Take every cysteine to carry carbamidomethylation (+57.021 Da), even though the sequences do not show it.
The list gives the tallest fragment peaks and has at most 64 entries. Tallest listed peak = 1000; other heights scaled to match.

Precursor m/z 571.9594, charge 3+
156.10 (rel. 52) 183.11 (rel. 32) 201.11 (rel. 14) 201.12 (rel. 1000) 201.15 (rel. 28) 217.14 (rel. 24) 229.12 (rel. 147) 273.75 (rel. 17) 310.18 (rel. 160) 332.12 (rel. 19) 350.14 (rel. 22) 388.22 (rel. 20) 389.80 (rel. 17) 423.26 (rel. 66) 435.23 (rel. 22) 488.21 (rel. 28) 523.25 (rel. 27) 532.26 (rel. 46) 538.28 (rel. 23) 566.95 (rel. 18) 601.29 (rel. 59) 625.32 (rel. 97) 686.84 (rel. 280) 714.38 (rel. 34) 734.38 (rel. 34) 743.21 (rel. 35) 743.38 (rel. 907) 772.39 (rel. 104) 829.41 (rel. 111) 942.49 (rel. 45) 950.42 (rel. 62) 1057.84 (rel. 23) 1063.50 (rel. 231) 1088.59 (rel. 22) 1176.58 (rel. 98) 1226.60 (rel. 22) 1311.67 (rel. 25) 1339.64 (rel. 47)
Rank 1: DIISRDELFSDIYK, probability 99%
Mods: none
Calculated mass: 1712.8621 Da
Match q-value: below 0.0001
Source protein: Translationally-controlled tumor protein (Tpt1, A0A8C2MTK2)
Species: Cricetulus griseus
Observed mass: 1712.856 Da
Stretches of unproven order: D1-I2, S4-E7, Y13-K14
Annotated peaks: 201.12 a2; 743.38 y12++; 686.84 y11++; 310.18 y2; 229.12 b2; 829.41 b7; 772.39 y6; 1176.58 b10; 625.32 y5; 423.26 y3; 942.49 b8; 734.38 y12-H2O++; 538.28 y4; 350.14 FSD internal; 332.12 FSD-H2O internal

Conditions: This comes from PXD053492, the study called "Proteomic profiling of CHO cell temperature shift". The sample was taken from Cricetulus griseus. Sample details: strain: CHO-K1 (monoclonal antibody producing); material: cells; medium: SFM-II; treatment: temperature shift to 31 °C. The peptides result from digestion with trypsin. Which instrument and fragmentation? Orbitrap Eclipse and HCD.